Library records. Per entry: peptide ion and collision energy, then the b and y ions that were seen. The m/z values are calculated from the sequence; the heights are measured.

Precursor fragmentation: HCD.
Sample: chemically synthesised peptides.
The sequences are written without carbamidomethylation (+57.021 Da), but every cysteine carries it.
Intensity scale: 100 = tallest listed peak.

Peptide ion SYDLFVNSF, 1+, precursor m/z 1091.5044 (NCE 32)
251.103 11 b2
253.118 5 y2
366.130 100 b3
367.161 4 y3
466.230 2 y4
479.214 31 b4
613.298 1 y5
626.282 18 b5
725.350 5 b6

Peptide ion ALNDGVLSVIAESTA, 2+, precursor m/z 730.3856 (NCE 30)
185.128 72 b2
191.103 100 y2
278.135 50 y3
299.171 31 b3
407.177 16 y4
414.198 24 b4
471.220 11 b5
478.214 28 y5
570.288 52 b6
591.298 23 y6
683.372 24 b7
690.367 7 y7
770.404 18 b8
777.399 5 y8
869.473 26 b9
890.483 5 y9
982.557 21 b10
1053.594 7 b11

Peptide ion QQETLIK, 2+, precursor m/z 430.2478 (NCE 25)
147.113 100 y1
257.124 5 b2
260.197 63 y2
373.281 38 y3
474.329 53 y4
600.299 7 b5
603.371 80 y5
713.383 4 b6
731.430 12 y6

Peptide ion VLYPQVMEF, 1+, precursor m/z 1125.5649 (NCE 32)
213.160 38 b2
295.129 14 y2
376.223 10 b3
426.169 8 y3
525.238 9 y4
601.334 17 b5
700.403 21 b6
750.349 100 y6
913.412 21 y7

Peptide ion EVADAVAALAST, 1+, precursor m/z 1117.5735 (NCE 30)
207.098 3 y2
229.118 15 b2
300.155 35 b3
415.182 36 b4
486.219 98 b5
585.288 63 b6
656.325 91 b7
727.362 100 b8
840.446 34 b9
911.483 8 b10

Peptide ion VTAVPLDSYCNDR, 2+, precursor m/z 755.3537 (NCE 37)
175.119 22 y1
201.123 14 b2
272.160 25 b3
290.146 2 y2
371.229 2 b4
404.189 2 y3
564.219 6 y4
570.243 6 y9(2+)
727.283 6 y5
814.315 46 y6
929.342 24 y7
1042.426 13 y8
1139.479 100 y9
1238.547 2 y10
1309.584 4 y11

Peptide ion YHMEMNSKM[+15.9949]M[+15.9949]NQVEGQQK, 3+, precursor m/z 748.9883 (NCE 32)
147.113 9 y1
275.171 9 y2
301.130 100 b2
432.170 23 b3
460.251 20 y4
561.213 6 b4
589.294 20 y5
688.362 16 y6
692.253 2 b5
715.272 3 b11(2+)
779.301 2 b12(2+)
816.421 7 y7
842.876 2 y14(2+)
907.398 13 y15(2+)
930.464 9 y8
972.918 36 y16(2+)
1077.499 2 y9
1224.535 2 y10

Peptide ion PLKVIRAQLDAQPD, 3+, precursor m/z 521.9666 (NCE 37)
134.045 2 y1
211.144 9 b2
231.098 100 y2
339.239 4 b3
438.307 5 b4
453.798 5 b8(2+)
510.340 3 b9(2+)
567.853 16 b10(2+)
603.372 9 b11(2+)
667.401 2 b12(2+)
906.588 2 b8
1134.699 7 b10
1205.736 5 b11

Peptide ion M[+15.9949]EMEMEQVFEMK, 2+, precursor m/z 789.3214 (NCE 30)
147.113 32 y1
277.085 99 b2
278.153 49 y2
407.196 14 y3
408.126 87 b3
537.168 32 b4
554.264 78 y4
653.333 35 y5
668.209 10 b5
781.391 36 y6
910.434 57 y7
1041.474 100 y8
1170.517 81 y9
1301.557 84 y10

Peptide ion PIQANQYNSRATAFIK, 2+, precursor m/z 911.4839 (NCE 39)
147.113 61 y1
211.144 97 b2
260.197 31 y2
339.203 100 b3
407.265 16 y3
410.240 23 b4
478.302 11 y4
524.283 15 b5
579.350 6 y5
586.794 4 b10(2+)
622.313 5 b11(2+)
650.387 8 y6
652.341 5 b6
672.836 5 b12(2+)
806.488 4 y7
893.520 8 y8
929.448 4 b8
1007.563 20 y9
1170.627 40 y10
1298.685 21 y11
1344.666 5 b12
1412.728 31 y12
1483.765 46 y13
1611.824 20 y14
1724.908 3 y15

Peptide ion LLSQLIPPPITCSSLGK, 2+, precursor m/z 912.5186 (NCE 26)
227.175 3 b2
442.266 11 b4
555.350 24 b5
578.805 4 y11(2+)
668.434 15 b6
962.498 2 y9
1059.550 3 y10
1156.603 100 y11
1269.687 7 y12
1382.771 1 y13

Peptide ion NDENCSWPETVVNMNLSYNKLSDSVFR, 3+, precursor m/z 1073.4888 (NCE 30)
175.119 11 y1
230.077 24 b2
322.187 7 y2
359.120 22 b3
473.163 27 b4
508.288 33 y4
623.315 9 y5
633.193 13 b5
658.336 2 y11(2+)
710.347 22 y6
714.878 2 y12(2+)
720.225 4 b6
771.899 2 y13(2+)
823.431 18 y7
894.441 13 y15(2+)
906.305 7 b7
943.975 16 y16(2+)
951.526 9 y8
993.509 2 y17(2+)
1044.033 9 y18(2+)
1065.569 22 y9
1108.554 7 y19(2+)
1157.081 100 y20(2+)
1228.632 13 y10
1250.120 16 y21(2+)
1293.636 7 y22(2+)
1315.664 20 y11
1373.652 4 y23(2+)
1428.748 11 y12
1542.791 9 y13
1787.875 2 y15

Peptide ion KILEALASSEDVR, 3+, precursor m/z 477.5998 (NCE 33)
175.119 21 y1
242.186 3 b2
274.187 100 y2
278.179 1 b5(2+)
303.148 3 y5(2+)
346.664 3 y6(2+)
355.270 4 b3
389.214 24 y3
484.313 7 b4
518.257 24 y4
555.350 54 b5
605.289 38 y5
668.434 30 b6
692.321 55 y6
739.471 8 b7
763.358 26 y7